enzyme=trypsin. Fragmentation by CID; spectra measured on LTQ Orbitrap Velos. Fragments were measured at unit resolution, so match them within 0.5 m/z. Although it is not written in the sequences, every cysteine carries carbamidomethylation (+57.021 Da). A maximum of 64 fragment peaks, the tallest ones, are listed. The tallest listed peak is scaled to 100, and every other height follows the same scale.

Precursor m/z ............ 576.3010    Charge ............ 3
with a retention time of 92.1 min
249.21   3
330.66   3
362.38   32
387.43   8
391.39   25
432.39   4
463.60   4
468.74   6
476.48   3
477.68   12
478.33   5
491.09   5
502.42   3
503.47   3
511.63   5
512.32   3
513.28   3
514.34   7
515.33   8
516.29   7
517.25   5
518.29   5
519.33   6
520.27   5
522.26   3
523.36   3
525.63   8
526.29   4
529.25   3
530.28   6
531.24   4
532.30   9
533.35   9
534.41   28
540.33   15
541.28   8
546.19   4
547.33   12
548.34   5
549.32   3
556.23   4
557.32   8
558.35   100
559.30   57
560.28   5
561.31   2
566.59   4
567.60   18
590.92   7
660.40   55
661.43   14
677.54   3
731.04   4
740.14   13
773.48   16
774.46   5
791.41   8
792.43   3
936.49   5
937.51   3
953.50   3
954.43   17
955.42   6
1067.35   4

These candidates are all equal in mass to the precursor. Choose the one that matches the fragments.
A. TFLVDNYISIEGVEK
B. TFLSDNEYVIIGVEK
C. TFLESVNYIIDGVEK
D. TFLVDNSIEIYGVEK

(C)

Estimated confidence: 0.99
Matched peaks: 432.39 = y4, 547.33 = y5, 660.40 = y6, 773.48 = y7, 740.14 = y13^2, 249.21 = b2, 362.38 = b3, 791.41 = b7, 954.43 = b8, 477.68 = b8^2, 534.41 = b9^2, 590.92 = b10^2, 529.25 = y5-H2O, 530.28 = y5-NH3, 525.63 = y9^2 or b9-H2O^2, 548.34 = y5 M+1, 661.43 = y6 M+1, 774.46 = y7 M+1, 792.43 = b7 M+1, 955.42 = b8 M+1